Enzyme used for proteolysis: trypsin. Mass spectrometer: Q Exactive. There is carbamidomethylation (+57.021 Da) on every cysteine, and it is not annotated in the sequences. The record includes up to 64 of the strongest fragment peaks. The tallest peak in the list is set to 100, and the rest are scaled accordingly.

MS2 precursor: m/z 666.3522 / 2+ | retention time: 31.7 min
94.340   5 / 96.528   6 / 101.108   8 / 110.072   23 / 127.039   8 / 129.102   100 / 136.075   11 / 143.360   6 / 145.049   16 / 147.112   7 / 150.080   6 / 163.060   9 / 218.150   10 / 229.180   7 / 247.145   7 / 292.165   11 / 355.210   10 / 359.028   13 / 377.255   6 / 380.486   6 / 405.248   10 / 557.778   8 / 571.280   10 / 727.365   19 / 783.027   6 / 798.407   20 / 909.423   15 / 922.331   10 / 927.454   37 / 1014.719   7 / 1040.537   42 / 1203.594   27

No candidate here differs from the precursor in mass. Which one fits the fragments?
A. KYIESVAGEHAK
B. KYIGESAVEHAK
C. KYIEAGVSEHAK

The answer is C. Match counts for b and y ions: 10 for A, 9 for B and 12 for C.

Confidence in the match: 99%
Peak annotations: a1 = 101.108; Imm-H = 110.072; y1-H2O = 129.102; Imm-Y = 136.075; y1 = 147.112; y2 = 218.150; b2 = 292.165; y3 = 355.210; a3 = 377.255; b3 = 405.248; b10++ = 557.778; y5 = 571.280; y7 = 727.365; y8 = 798.407; y9 = 927.454; y10 = 1040.537; y11 = 1203.594